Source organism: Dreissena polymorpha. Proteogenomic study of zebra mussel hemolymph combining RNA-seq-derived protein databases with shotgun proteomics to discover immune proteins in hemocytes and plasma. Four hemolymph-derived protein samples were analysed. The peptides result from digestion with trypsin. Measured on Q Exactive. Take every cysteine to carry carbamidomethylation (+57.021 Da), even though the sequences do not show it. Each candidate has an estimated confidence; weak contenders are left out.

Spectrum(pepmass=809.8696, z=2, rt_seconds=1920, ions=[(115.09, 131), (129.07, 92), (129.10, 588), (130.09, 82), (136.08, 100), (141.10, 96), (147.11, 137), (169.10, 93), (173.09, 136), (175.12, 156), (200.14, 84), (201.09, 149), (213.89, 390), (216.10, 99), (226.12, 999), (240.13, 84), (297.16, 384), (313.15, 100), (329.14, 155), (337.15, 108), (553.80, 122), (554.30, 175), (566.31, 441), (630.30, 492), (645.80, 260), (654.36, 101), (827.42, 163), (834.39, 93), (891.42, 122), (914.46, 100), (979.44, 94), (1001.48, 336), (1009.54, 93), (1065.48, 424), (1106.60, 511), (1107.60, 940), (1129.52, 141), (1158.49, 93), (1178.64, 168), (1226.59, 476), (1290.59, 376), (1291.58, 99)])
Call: AEQPQSSGGFPGGM[Oxidation]PR
Certainty: good, 90%
Other possibilities: none
Error: +2.5 ppm; Share of listed intensity explained: 39%; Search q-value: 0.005; Species: Dreissena polymorpha; Precursor neutral mass: 1617.725 Da
Fragment ions:
y1: 175.12
y6: 630.30
y8: 834.39
y9: 891.42
y11: 1065.48
y13: 1290.59
y13^2: 645.80
b2: 201.09
b3: 329.14
y6-64: 566.31
y9-64: 827.42
y11-64: 1001.48
y13-64: 1226.59
a2: 173.09
internal PQS: 313.15